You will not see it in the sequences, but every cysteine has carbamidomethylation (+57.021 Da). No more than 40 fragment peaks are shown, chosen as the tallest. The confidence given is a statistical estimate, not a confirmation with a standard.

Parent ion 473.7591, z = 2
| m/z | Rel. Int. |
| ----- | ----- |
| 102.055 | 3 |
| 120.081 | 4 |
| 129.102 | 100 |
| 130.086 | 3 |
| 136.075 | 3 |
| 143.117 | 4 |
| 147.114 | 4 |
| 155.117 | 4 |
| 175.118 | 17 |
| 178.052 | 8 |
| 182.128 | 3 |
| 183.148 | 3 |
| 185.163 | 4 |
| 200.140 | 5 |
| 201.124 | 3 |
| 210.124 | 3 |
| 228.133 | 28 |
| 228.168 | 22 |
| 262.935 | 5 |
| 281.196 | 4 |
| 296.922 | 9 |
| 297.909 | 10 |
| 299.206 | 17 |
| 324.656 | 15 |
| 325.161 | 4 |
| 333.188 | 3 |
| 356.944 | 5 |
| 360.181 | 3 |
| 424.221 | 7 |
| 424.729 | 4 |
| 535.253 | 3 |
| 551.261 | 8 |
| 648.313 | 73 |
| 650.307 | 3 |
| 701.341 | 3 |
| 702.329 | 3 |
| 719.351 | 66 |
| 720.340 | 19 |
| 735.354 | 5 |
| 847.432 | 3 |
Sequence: VKAPGFGDR, confident, 99%
Chemical formula: C42H67N13O12
Calculated monoisotopic mass: 945.5032 Da
Error: +0.5 ppm
Share of listed intensity explained: 51%
Bonds covered: 5 of 8
Species: Bacillus subtilis
Measured neutral mass: 945.504 Da
Specificity: one end was not made by the enzyme
Peak labels:
| m/z | ion |
|---|---|
| 175.118 | y1 |
| 551.261 | y5 |
| 648.313 | y6 |
| 324.656 | y6++ |
| 719.351 | y7 |
| 360.181 | y7++ |
| 847.432 | y8 |
| 424.221 | y8++ |
| 228.168 | b2 |
| 299.206 | b3 |
| 701.341 | y7-H2O |
| 702.329 | y7-NH3 |
| 281.196 | b3-H2O |
| 200.140 | int. KA |
| 120.081 | F immonium |

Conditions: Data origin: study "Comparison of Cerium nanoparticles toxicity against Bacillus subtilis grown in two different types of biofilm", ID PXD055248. Species sampled: Bacillus subtilis. Sample details: strain: NCIB3610. Digestion: trypsin. The instrument in this experiment was Q Exactive.